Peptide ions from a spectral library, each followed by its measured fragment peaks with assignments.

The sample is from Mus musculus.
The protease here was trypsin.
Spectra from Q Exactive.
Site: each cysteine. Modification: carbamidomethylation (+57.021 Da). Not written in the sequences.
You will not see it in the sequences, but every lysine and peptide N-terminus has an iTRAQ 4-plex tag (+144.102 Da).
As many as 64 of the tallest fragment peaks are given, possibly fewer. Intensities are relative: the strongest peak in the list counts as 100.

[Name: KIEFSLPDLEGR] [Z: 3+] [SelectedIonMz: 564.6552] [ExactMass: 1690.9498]
        mz  abundance annotation
--------------------------------
   110.071         10
   120.081         15      Imm-F
   136.076         10
   145.108          9  whole tag
   158.092          5     y1-NH3
   159.092          7
   173.129          4 int(SL-CO)
   175.119         14         y1
   185.092          6 int(PD-CO)
   195.159          9
   201.123          4    int(SL)
   209.156          8      b1^2+
   213.087         16    int(PD)
   228.182          4
   232.140         26         y2
   242.113          4
   251.701          6
   265.698          6      b2^2+
   291.215         23
   316.223         15
   326.171          8   int(LPD)
   329.218          4
   330.220         47      b3^2+
   343.677         17      y6^2+
   344.205          6
   361.183          7         y3
   388.267          5
   389.757         16
   403.754         22      b4^2+
   404.299          6
   417.306          7         b1
   432.266          5
   433.273         16
   437.263          4
   437.764          6
   438.265         48  b5-H2O^2+
   446.772          5
   447.270         31      b5^2+
   455.214          5  int(PDLE)
   457.290          6
   474.267         51         y4
   489.815          5
   494.240          4
   494.807          4  b6-H2O^2+
   530.390          6         b2
   546.300          6
   585.348          6
   589.294         35         y5
   601.304          6
   631.437          4         a3
   659.434         19         b3
   669.320          6     y6-NH3
   686.347        100         y6
   708.372          6
   713.411          7
   778.508          5         a4
   799.432          7         y7
   806.503          9         b4
   864.458          8
   865.541          6         a5
   875.524         26     b5-H2O
   886.463         12         y8
   893.534         11         b5
  1033.530          7         y9
$$$$
Estimated probability: 0.99

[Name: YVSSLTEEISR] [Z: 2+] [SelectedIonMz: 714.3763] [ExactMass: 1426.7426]
        mz  abundance annotation
--------------------------------
   102.055          3      Imm-E
   112.087          3  Imm-R-NH3
   136.076          3      Imm-Y
   145.108         47  whole tag
   145.114          4
   158.092          7     y1-NH3
   175.119         33         y1
   201.124          3    int(SL)
   215.139          4    int(LT)
   231.098          8    int(TE)
   235.144          3
   245.124         14     y2-NH3
   259.092          6    int(EE)
   262.151         10         y2
   263.139          3
   270.145          4
   280.178         21         a1
   291.215          3
   308.173         66         b1
   358.208          5     y3-NH3
   360.140         14   int(TEE)
   371.192          5
   375.235         23         y3
   379.246          5         a2
   389.203          3  int(SSLT)
   407.241         14         b2
   413.203          3
   473.224          6  int(LTEE)
   476.263         10     b3-H2O
   482.225          3
   486.267          3     y4-H2O
   494.274          9         b3
   500.235          5
   504.278         25         y4
   542.246          4
   545.284          7
   560.256          4
   563.295         15     b4-H2O
   581.305         10         b4
   629.277          5
   633.321          9         y5
   647.288          5
   676.379         10     b5-H2O
   694.390          5         b5
   705.374          3 parent-H2O^2+
   734.369         21         y6
   777.427          7     b6-H2O
   795.438          3         b6
   847.453         17         y7
   906.470          4     b7-H2O
   916.475          3     y8-H2O
   924.480          4         b7
   934.484         29         y8
   977.489          3
  1003.506         10     y9-H2O
  1021.516         81         y9
  1053.524          5         b8
  1076.560          3
  1102.574         10    y10-H2O
  1120.584         68        y10
  1239.623          4
  1253.639          3        b10
  1265.638         12
  1283.647        100
$$$$
Estimated probability: 0.99